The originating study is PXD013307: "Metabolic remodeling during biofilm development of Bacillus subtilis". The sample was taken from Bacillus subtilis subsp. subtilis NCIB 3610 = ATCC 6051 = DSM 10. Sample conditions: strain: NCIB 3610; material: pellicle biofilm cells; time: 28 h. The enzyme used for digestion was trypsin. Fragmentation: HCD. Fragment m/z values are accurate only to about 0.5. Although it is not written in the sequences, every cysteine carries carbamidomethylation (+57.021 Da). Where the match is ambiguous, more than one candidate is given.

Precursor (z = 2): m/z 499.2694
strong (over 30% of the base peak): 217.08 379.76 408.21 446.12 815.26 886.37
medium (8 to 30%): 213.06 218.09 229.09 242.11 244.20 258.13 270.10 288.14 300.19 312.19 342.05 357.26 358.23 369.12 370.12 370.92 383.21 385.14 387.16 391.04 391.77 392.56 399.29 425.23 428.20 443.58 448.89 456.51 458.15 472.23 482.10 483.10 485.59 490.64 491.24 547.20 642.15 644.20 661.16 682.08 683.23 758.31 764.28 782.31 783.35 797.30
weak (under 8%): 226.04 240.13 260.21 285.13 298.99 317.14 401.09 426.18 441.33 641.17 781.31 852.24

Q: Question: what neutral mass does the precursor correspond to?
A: It is 996.524 Da, since (m/z − 1.00728) × 2 gives that value.

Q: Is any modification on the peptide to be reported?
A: No, none to report.

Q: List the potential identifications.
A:
  SEVSHTPLK, probability 0.95

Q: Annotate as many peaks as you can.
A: {"b2": 217.08, "y3": 357.26, "y2-H2O": 242.11, "y4": 458.15, "b4-H2O": 385.14, "a3": 288.14, "y7": 781.31, "y2": 260.21, "y4-NH3": 441.33, "b6": 641.17}

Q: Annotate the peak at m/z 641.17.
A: Ion: b6. m/z: 641.17. Corresponds to the first 6 residues (SEVSHT), charge 1+.

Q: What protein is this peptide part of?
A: Uncharacterized HTH-type transcriptional regulator YdzF (ydzF, O31494), residues 70 to 78.